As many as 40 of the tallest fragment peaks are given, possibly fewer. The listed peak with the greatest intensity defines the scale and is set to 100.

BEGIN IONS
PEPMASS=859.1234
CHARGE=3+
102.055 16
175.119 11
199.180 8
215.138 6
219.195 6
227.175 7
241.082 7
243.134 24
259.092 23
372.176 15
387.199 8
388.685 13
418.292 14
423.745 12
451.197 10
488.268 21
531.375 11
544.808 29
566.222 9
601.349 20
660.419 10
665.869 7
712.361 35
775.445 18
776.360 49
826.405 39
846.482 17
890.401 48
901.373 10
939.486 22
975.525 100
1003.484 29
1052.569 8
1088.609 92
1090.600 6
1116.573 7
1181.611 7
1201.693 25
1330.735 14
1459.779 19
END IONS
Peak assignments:
175.119: y1 +R
451.197: y3 +M(ox)E
566.222: y4 +D
776.360: y6 +PL
388.685: y6 2+
890.401: y7 +N
1003.484: y8 +I
1116.573: y9 +L
418.292: b1 +(itraq8)-L
531.375: b2 +L
660.419: b3 +E
775.445: b4 +D
846.482: b5 +A
975.525: b6 +E
1088.609: b7 +L
1201.693: b8 +L
1330.735: b9 +E
1459.779: b10 +E
387.199: y3-CH4SO
712.361: y6-CH4SO
826.405: y7-CH4SO
939.486: y8-CH4SO
1052.569: y9-CH4SO
1181.611: y10-CH4SO
199.180: int LL-CO
215.138: int LE-CO
227.175: int LL
241.082: int EE-H2O
243.134: int LE
259.092: int EE
372.176: int LEE
102.055: immonium E
ID: (itraq8)-LLEDAELLEELINPLDM(ox)ER [0.99]
Mods: an iTRAQ 8-plex tag on the N-terminus and oxidation on M17 | Precursor mass error: +3.0 ppm | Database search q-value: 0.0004 | Source protein: Tr-type G domain-containing protein (PHATRDRAFT_27956, B7G1B1) | Residues: 313-331 | Precursor neutral mass: 2574.348 Da

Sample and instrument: The sample is from Phaeodactylum tricornutum. Digestion enzyme: trypsin. Instrument = LTQ Orbitrap Velos.